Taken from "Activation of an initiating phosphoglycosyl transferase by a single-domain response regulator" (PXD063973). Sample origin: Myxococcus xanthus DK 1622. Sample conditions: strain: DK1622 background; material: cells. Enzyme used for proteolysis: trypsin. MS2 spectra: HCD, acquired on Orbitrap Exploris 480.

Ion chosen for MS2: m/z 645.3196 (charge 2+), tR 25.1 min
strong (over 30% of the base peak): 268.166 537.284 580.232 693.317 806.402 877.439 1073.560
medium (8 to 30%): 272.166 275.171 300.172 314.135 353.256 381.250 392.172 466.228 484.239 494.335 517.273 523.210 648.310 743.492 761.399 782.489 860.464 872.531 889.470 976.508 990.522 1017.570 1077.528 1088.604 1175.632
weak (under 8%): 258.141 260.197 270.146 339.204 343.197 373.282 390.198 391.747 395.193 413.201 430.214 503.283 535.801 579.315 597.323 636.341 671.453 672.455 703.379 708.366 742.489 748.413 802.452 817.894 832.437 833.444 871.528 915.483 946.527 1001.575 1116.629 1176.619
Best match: SEPVAIIGMGC[Carbamidomethyl]R
How sure: high
Alternative assignments: none
Modifications: carbamidomethylation on C11
Formula: C53H92N16O17S2
Intensity explained: 60%
Backbone bonds with an ion: 8 of 11
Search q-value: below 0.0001
Peaks accounted for: 392.172: y3; 523.210: y4; 580.232: y5; 693.317: y6; 806.402: y7; 877.439: y8; 976.508: y9; 1073.560: y10; 537.284: y10^2+; 314.135: b3; 413.201: b4; 484.239: b5; 597.323: b6; 395.193: b4-H2O; 466.228: b5-H2O; 579.315: b6-H2O; 268.166: int. PVA; 381.250: int. PVAI; 494.335: int. PVAII